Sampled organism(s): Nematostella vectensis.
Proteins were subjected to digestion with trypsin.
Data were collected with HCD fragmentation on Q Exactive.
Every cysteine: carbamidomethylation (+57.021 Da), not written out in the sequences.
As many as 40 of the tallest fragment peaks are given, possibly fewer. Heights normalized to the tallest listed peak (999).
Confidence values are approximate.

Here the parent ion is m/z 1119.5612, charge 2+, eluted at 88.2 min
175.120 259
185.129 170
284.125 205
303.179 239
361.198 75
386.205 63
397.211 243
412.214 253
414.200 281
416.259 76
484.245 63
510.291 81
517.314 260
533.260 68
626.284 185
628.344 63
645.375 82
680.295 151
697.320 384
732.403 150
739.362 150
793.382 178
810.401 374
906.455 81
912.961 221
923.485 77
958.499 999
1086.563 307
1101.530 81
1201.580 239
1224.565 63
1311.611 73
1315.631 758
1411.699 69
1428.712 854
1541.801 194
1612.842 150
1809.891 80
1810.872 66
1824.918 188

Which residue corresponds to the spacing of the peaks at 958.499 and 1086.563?
Taking the difference yields 128.064, in agreement with glutamine (Q), residue mass 128.059.

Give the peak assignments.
[(175.120, "y1"), (303.179, "y2"), (416.259, "y3"), (517.314, "y4"), (645.375, "y5"), (732.403, "y6"), (958.499, "y8"), (1086.563, "y9"), (1201.580, "y10"), (1315.631, "y11"), (1428.712, "y12"), (1541.801, "y13"), (1612.842, "y14"), (1824.918, "y16"), (912.961, "y16^2"), (185.129, "b2"), (414.200, "b4"), (626.284, "b6"), (697.320, "b7"), (810.401, "b8"), (923.485, "b9"), (628.344, "y5-NH3"), (1411.699, "y12-NH3"), (680.295, "b7-NH3"), (793.382, "b8-NH3"), (906.455, "b9-NH3"), (386.205, "a4"), (284.125, "int PDA"), (397.211, "int PDAI"), (510.291, "int PDAII")]

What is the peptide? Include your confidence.
LANDPDAIINDQPESQTLQR
Conf.: almost certain, 99%